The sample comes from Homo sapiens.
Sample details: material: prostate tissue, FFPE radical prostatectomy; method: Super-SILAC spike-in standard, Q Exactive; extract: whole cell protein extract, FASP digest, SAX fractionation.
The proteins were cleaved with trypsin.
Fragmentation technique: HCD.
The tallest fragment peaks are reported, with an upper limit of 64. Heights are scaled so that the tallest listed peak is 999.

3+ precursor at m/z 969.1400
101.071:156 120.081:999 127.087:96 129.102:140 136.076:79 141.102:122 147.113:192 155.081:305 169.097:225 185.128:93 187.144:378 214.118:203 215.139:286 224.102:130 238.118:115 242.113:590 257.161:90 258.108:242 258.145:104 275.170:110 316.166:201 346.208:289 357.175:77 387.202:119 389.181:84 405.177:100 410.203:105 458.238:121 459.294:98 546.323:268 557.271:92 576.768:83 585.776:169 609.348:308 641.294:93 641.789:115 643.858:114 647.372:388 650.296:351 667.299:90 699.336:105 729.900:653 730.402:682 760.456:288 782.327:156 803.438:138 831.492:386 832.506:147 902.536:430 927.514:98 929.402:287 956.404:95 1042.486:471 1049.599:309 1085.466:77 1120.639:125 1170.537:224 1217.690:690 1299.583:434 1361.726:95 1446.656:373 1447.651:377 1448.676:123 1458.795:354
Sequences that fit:
- TLEEGHDFIQEFPGSPAFAALTSIAQK picked at isotope +1: probable
Calculated mass: 2903.4341 Da; Protein match: Cytosolic Fe-S cluster assembly factor NUBP2 (NUBP2, Q9Y5Y2); Position in protein: 235-261; Neutral mass: 2904.398 Da (M+1 peak); Order taken from the database: T1-L2, E3-H6, G14-S15
Annotated peaks: Q immonium 101.07, F immonium 120.08, int. PG-28 127.09, y1-18 129.10, int. PA-28 141.10, y1 147.11, int. PG 155.08, int. PA 169.10, int. AL 185.13, a2 187.14, b2 215.14, int. PGS-18 224.10, int. PGS 242.11, y2-18 257.16, int. QE 258.11, y2-17 258.15, y2 275.17, int. PAF 316.17, y3 346.21, int. PAFA 387.20, int. FPGS 389.18, int. QEF 405.18, int. PGSPA 410.20, int. PAFAA 458.24, y4 459.29, y5 546.32, int. PGSPAF 557.27, b10-18^2 576.77, b10^2 585.78, y12^2 609.35, b11-18^2 641.29, b11-17^2 641.79, y13-18^2 643.86, y6 647.37, b11^2 650.30, b6 667.30, y15^2 729.90, y15^2+i 730.40, y7 760.46, b7 782.33, y16^2 803.44, y8 831.49, y9 902.54, b8 929.40, b9 1042.49, y10 1049.60, y11 1120.64, b10 1170.54, y12 1217.69, b11 1299.58, y14 1361.73, b12 1446.66, b12+i 1447.65, y15 1458.80